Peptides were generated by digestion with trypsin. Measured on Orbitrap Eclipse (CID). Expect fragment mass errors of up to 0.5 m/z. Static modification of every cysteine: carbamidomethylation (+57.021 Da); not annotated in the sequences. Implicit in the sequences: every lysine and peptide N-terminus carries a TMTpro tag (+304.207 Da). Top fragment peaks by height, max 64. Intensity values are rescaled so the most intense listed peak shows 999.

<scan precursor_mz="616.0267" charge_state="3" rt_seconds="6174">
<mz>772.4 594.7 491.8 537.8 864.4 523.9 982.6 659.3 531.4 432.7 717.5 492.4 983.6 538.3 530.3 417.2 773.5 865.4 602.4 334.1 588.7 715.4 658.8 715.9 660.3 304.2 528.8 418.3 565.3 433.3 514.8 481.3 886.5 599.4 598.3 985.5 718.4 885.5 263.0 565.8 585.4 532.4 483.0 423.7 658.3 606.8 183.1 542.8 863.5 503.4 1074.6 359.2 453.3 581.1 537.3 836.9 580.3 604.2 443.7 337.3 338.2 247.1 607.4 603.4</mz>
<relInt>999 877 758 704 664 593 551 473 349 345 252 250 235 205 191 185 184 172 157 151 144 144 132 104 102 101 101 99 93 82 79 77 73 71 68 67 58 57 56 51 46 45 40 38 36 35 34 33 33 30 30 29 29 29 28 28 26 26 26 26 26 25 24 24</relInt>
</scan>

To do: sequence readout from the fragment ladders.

Precursor at m/z 616.0267 and 3+, hence neutral mass 1845.058 Da.

y series, read from the C-terminus, beginning at water plus a proton (19.018):
y2 304.2: +285.2 = a gap that could be E + R, or V + W
y3 417.2: +113.0 = L/I
y4 530.3: +113.1 = L/I
y5 659.3: +129.0 = E
y6 772.4: +113.1 = L/I
y7 885.5: +113.1 = L/I
y8 982.6: +97.1 = P
From the end of the y ladder to the whole peptide (MH+): 863.5 = an unresolved gap

b-ion series, N-terminus onward, starting at 1.007 (a proton):
b2 531.4: +530.4 = a gap that could be E + P, or L/I + L/I, after taking off the terminal +304.21
b3 602.4: +71.0 = A
b4 717.5: +115.1 = D
b5 864.4: +146.9 = maybe F, or M(+15.99)
b7 1074.6: +210.2 = a gap that could be L/I + P

So far the sequence reads [gap 530.4]AD[gap 146.9]PLLELL[gap 285.2], with masses in place of the unread parts. Mass does not tell L from I, so L stands for either.

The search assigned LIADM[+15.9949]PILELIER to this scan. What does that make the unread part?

530.4 Da is [+304.2071]-LI, whose residues add up to 530.375.
146.9 Da is M[+15.9949], whose residues add up to 147.035.
285.2 Da is ER, whose residues add up to 285.144.
Its calculated mass is 1845.061 Da, and the precursor gives 1845.058.

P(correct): 99%
Fragment matches:
304.2,y2 +ER
417.2,y3 +I
530.3,y4 +L
659.3,y5 +E
772.4,y6 +L
885.5,y7 +I
982.6,y8 +P
491.8,y8++
565.3,y9++ +M[+15.9949]
658.3,y11++ +AD
531.4,b2 +LI
602.4,b3 +A
717.5,b4 +D
864.4,b5 +M[+15.9949]
432.7,b5++
481.3,b6++ +P
1074.6,b7 +I
537.8,b7++
594.7,b8++ +L
715.9,b10++ +EL
528.8,b7-H2O++
503.4,a2
532.4,b2 isotope
603.4,b3 isotope
660.3,y5 isotope
718.4,b4 isotope
773.5,y6 isotope
865.4,b5 isotope
983.6,y8 isotope